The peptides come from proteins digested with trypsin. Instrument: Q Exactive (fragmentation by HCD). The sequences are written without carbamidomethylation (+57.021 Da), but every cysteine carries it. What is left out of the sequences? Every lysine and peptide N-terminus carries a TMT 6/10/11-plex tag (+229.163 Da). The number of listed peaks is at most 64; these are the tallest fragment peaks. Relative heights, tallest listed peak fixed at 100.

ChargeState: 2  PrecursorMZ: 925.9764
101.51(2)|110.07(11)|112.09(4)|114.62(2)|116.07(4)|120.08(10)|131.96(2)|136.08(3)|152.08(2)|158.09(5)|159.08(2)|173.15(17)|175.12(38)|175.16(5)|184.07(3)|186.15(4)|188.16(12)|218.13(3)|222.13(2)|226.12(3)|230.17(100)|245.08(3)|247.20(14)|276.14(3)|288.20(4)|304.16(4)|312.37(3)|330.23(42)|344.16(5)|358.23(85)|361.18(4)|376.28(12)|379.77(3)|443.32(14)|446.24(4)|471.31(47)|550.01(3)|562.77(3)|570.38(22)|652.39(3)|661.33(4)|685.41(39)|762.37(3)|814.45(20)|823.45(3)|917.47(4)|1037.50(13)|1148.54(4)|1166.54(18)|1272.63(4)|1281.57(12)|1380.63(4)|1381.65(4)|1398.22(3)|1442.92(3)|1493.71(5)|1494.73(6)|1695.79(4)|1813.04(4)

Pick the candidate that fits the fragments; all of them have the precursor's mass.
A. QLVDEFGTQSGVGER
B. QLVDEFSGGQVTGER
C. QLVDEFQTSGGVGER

Answer: C

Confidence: firm
Ions assigned: 230.17 (tag ion), 358.23 (b1), 471.31 (b2), 330.23 (a1), 685.41 (b4), 175.12 (y1), 570.38 (b3), 814.45 (b5), 1166.54 (y11), 443.32 (a2), 1037.50 (y10), 1281.57 (y12), 120.08 (imm F), 1494.73 (y14 iso1), 1493.71 (y14), 344.16 (y3-NH3), 158.09 (y1-NH3), 304.16 (y2), 1380.63 (y13), 661.33 (y7), 361.18 (y3), 112.09 (imm R-NH3), 917.47 (parent-NH3²⁺), 1148.54 (y11-H2O), 276.14 (internal-FQ), 762.37 (y8), 245.08 (internal-DE)